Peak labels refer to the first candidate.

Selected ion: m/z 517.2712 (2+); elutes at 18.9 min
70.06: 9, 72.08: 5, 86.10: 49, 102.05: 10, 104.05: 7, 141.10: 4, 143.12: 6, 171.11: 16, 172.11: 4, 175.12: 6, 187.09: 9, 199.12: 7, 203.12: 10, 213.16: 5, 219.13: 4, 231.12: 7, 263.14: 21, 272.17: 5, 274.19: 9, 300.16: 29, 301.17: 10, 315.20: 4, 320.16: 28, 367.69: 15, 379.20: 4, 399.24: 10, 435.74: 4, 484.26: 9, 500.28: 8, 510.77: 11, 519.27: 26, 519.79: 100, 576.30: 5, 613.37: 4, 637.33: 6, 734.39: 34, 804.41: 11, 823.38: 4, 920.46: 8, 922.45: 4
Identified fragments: y1 = 175.12, y2 = 274.19, y5 = 637.33, y6 = 734.39, y6(2+) = 367.69, y8 = 920.46, b2 = 171.11, b4-18 = 379.20, a2 = 143.12, Imm-P = 70.06, Imm-V = 72.08, Imm-L/I = 86.10, Imm-E = 102.05
First choice: LGEPTFDVR
Confidence in the match: 0.90
Other possibilities: -
Formula: C46H72N12O15
Precursor mass error: +3.7 ppm
Matched intensity: 34%
Bond coverage: 6 of 8
Measured neutral mass: 1032.528 Da

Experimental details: Species of origin: Methylotuvimicrobium alcaliphilum 20Z. Batch cultures in 10 ml Pi medium (3% NaCl) under methane:air at 30°C; cells harvested at 24 and 48 h, stored at −80°C; whole-proteome digestion and LC-MS/MS per published protocol; label-free NSAF quantification. Sample details: material: cells; medium: Pi medium with methane. Digested with trypsin. Data acquired on 6550 iFunnel Q-TOF LC/MS.